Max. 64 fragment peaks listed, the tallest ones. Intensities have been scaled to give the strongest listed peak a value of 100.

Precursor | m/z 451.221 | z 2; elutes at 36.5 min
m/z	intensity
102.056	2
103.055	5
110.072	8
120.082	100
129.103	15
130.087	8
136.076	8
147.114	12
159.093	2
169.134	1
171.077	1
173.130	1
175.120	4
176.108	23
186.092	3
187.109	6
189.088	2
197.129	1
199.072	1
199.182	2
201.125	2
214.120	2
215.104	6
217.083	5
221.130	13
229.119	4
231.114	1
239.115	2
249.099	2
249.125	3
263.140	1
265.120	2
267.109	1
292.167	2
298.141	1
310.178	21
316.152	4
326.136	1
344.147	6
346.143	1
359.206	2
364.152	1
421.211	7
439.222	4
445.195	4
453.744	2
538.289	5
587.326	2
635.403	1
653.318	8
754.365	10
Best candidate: FTDVEYK (high, 99%)
Modified residues: none | Intensity explained: 79% | Protein match: Small ribosomal subunit protein uS10m (RSM10, Q5ADT9) | Protein's organism: Candida albicans
Assignments:
102.056 immonium E
120.082 immonium F
129.103 y1-H2O
130.087 y1-NH3
136.076 immonium Y
147.114 y1
187.109 internal-DV-CO
189.088 internal-TD-CO
199.072 internal-TD-H2O
201.125 internal-VE-CO
215.104 internal-DV
217.083 internal-TD
221.130 a2
229.119 internal-VE
231.114 b2-H2O
249.125 b2
292.167 y2-H2O
298.141 internal-TDV-H2O
310.178 y2
316.152 internal-TDV
326.136 internal-DVE-H2O
344.147 internal-DVE
346.143 b3-H2O
364.152 b3
421.211 y3-H2O
439.222 y3
445.195 internal-TDVE
538.289 y4
653.318 y5
754.365 y6

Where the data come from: The sample material stems from Candida albicans. Recorded for this sample: material: isolated mitochondria; extract: FASP trypsin digest. Digested with trypsin. Acquisition: HCD on LTQ Orbitrap Elite.